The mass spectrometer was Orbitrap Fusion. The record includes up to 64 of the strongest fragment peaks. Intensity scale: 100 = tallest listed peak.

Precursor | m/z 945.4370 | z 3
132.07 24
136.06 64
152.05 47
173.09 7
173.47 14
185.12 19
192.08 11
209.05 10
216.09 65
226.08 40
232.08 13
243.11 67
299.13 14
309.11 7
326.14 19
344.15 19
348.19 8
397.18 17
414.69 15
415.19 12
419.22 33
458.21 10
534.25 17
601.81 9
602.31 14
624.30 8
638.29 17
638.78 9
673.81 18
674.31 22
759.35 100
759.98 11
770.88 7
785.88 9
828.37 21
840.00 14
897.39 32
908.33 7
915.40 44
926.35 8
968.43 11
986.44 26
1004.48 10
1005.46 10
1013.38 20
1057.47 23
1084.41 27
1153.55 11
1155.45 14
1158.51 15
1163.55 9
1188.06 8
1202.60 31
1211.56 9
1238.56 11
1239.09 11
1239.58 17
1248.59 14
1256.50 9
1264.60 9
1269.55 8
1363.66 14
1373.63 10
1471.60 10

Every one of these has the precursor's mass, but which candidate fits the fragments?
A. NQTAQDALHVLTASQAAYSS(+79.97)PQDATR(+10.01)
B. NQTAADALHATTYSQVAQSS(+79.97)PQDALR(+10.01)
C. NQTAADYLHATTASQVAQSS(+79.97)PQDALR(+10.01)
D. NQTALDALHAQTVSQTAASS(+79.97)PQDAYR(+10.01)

(D)
Matched b and y ion counts: 8 for A, 4 for B, 4 for C and 17 for D.

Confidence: very high
Peak labels: 173.09 internal TA, 185.12 y1, 226.08 b2-17, 243.11 b2, 326.14 b3-18, 344.15 b3, 348.19 y2, 397.18 b4-18, 414.69 y7-98(2+), 415.19 b4, 419.22 y3, 458.21 y8-98(2+), 534.25 y4, 624.30 b12-17(2+), 759.35 y6, 828.37 y7-98, 908.33 y7-18, 915.40 y8-98, 926.35 y7, 986.44 y9-98, 1013.38 y8, 1057.47 y10-98, 1084.41 y9, 1155.45 y10, 1158.51 y11-98, 1163.55 b11, 1256.50 y11, 1264.60 b12, 1363.66 b13, 1373.63 y13-98, 1471.60 y13